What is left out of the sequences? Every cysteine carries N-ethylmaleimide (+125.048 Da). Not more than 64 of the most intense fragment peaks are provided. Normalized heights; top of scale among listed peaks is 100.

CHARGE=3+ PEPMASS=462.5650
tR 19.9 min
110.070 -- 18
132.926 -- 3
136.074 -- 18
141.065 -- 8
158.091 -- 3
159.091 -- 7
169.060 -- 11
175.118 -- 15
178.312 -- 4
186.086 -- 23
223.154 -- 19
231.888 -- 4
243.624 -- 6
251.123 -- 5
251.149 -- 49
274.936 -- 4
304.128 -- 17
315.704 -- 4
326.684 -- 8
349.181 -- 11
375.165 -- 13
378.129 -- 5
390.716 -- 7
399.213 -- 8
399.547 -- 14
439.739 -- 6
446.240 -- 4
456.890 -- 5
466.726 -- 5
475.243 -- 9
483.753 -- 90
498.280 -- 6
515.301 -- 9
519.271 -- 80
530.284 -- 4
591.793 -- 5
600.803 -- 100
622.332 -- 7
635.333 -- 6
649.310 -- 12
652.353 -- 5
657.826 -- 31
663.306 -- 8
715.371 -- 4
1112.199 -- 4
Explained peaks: {"175.12": "y1+", "515.30": "y4+", "652.35": "y5+", "326.68": "y5++", "390.72": "y6++", "483.75": "y7++", "519.27": "y8++", "600.80": "y9++", "657.83": "y10++", "186.09": "b2+", "498.28": "y4-NH3+", "635.33": "y5-NH3+", "475.24": "y7-NH3++", "591.79": "y9-H2O++", "649.31": "y10-NH3++", "169.06": "b2-NH3+", "158.09": "a2+", "456.89": "prec-NH3+++", "110.07": "immonium H", "136.07": "immonium Y", "159.09": "immonium W"}
Putative IDs:
1. ANYAWQHPSRR | high, 99%
Modifications: none
Theoretical neutral mass: 1384.6749 Da
Explained intensity: 68%
Backbone bonds with an ion: 8 of 10
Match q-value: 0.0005
Order not fixed by the main ion series: P8-R10

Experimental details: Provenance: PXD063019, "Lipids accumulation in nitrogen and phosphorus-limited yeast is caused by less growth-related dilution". The study covers Yarrowia lipolytica and Rhodotorula toruloides. Recorded for this sample: strain: IFO0880; material: cells; method: label-free data-dependent acquisition, Orbitrap Fusion Lumos. Proteolysis: trypsin. Ion dissociation was performed by HCD.